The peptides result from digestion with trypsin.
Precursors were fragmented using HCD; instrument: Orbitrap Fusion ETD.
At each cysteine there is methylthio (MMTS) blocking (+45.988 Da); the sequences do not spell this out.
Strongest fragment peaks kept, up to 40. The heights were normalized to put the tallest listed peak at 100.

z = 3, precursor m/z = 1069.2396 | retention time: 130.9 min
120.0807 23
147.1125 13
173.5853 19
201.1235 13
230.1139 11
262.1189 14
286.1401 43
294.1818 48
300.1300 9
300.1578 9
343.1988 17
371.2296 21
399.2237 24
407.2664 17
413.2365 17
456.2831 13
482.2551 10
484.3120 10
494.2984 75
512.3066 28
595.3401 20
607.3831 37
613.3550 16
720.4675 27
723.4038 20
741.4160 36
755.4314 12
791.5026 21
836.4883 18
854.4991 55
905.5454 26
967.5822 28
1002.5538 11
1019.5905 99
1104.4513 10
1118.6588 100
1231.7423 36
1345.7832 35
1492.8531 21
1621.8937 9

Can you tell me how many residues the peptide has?
29 amino acid residues.

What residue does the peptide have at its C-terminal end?
K, lysine.

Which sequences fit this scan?
VADILTQLLQTDDSAEFNLVNNALLSIFK [0.99]

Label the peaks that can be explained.
immonium F = 120.08, y1 = 147.11, internal LS = 201.12, internal TQ = 230.11, internal FN = 262.12, b3 = 286.14, y2 = 294.18, internal NNA = 300.13, internal ADI = 300.16, internal LTQ = 343.20, a4 = 371.23, b4 = 399.22, y3 = 407.27, internal ADIL = 413.24, internal ILTQ = 456.28, a5 = 484.31, y4 = 494.30, b5 = 512.31, b6-H2O = 595.34, y5 = 607.38, b6 = 613.36, y6 = 720.47, b7-H2O = 723.40, b7 = 741.42, y7 = 791.50, b8-H2O = 836.49, b8 = 854.50, y8 = 905.55, b9 = 967.58, y9-NH3 = 1002.55, y9 = 1019.59, y10 = 1118.66, y11 = 1231.74, y12 = 1345.78, y13 = 1492.85, y14 = 1621.89

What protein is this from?
Apoptosis inhibitor 5 (Api5, O35841), residues 98 to 126.